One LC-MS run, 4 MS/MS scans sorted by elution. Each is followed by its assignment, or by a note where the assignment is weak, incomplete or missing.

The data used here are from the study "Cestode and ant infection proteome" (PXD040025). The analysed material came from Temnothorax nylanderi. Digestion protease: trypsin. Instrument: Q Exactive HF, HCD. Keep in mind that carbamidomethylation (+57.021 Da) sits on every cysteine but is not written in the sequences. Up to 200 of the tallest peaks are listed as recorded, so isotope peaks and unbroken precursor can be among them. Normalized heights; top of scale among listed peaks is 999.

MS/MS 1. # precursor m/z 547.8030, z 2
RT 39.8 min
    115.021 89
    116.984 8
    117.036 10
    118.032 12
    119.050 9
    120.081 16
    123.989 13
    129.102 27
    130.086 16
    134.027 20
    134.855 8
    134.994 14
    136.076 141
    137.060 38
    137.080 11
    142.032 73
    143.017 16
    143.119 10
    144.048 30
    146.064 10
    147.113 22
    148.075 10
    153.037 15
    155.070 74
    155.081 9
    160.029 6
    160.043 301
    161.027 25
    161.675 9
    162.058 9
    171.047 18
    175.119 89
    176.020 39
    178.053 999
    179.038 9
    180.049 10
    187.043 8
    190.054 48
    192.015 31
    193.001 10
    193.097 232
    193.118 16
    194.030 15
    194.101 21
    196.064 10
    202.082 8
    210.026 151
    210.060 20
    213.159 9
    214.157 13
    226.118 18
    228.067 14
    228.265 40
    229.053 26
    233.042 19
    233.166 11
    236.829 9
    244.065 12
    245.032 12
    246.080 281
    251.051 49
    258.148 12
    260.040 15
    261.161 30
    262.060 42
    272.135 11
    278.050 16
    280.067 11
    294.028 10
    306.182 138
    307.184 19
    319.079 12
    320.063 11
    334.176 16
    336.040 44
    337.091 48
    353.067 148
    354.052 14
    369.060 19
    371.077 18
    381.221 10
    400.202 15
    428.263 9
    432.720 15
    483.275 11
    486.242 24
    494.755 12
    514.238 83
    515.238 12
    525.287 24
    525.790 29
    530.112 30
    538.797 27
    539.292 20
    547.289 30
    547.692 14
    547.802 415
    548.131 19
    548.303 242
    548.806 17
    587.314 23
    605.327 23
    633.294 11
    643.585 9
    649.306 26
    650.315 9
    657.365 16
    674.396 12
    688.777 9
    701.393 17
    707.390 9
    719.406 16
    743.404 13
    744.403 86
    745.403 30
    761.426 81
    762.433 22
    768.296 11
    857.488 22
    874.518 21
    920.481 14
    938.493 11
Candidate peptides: no reliable match

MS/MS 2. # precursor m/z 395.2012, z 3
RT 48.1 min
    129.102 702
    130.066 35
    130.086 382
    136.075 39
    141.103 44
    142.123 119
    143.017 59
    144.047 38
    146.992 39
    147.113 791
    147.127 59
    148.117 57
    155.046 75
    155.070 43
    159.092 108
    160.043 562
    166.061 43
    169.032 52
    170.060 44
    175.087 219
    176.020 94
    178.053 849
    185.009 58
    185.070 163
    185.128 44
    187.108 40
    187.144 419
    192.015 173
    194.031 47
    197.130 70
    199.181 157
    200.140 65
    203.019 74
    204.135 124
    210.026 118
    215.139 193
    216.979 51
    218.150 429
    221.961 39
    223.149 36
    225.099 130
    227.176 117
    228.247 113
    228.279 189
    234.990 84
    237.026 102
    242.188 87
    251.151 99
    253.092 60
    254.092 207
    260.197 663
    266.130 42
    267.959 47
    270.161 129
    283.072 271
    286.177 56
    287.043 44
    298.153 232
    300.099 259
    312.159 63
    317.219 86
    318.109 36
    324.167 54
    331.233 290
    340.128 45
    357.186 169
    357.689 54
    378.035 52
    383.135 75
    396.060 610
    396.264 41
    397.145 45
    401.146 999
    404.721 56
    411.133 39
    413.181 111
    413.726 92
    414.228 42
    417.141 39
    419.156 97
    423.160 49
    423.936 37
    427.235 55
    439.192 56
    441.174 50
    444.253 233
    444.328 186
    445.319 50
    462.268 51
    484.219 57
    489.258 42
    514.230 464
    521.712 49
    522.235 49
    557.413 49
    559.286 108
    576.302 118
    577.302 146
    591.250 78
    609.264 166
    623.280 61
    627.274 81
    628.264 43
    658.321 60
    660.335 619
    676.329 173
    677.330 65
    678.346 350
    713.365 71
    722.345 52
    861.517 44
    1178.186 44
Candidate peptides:
* NGWLHSGDLGK (confidence 90%)
Fragment ions:
129.10 y_1-H2O
130.09 y_1-NH3
147.11 y_1
148.12 y_1 iso1
155.05 b_2-NH3
159.09 immonium W
187.11 y_2-NH3
204.14 y_2
317.22 y_3
357.19 y_7(2+)
357.69 y_7(2+) iso1
404.72 y_8-H2O(2+)
413.73 y_8(2+)
414.23 y_8(2+) iso1
576.30 y_6
713.37 y_7
Probable second peptide in the scan: VSHDTSLLLAK (3+, m/z 395.23): y_2 218.15, b_3 324.17, y_3 331.23, b_4 439.19, b_6 627.27

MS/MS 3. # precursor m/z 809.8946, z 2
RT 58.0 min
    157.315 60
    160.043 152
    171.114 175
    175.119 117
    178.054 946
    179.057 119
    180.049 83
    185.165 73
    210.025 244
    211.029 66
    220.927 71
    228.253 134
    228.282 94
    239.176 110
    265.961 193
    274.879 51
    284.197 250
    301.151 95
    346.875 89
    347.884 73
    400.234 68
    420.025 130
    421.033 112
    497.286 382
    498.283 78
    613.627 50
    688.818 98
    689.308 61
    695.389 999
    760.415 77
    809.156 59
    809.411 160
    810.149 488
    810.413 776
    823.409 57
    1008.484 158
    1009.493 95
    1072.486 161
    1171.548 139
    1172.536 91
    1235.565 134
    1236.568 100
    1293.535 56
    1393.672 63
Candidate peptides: none found

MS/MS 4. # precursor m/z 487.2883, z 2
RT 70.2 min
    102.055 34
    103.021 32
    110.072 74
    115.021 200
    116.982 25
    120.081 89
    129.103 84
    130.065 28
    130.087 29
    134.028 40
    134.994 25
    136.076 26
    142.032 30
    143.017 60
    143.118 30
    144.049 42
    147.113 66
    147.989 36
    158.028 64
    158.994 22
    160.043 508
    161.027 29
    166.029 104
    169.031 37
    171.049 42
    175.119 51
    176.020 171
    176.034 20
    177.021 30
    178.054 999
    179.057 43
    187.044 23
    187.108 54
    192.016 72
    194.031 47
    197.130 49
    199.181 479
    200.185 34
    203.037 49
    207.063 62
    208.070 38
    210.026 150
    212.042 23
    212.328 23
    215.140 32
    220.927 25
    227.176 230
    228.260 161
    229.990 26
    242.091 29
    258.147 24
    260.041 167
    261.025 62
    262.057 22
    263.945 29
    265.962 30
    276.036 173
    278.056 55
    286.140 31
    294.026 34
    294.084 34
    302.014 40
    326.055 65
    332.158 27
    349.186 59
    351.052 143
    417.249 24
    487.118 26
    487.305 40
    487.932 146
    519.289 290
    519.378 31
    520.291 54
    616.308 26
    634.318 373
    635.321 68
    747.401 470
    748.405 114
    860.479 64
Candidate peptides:
* LLIDGISSR (confidence 95%)
Fragment ions:
175.12 y_1
199.18 a_2
200.19 a_2 iso1
227.18 b_2
258.15 int(GIS)
286.14 int(IDG)
332.16 y_3-NH3
349.19 y_3
519.29 y_5
520.29 y_5 iso1
616.31 y_6-H2O
634.32 y_6
635.32 y_6 iso1
747.40 y_7
748.41 y_7 iso1
860.48 y_8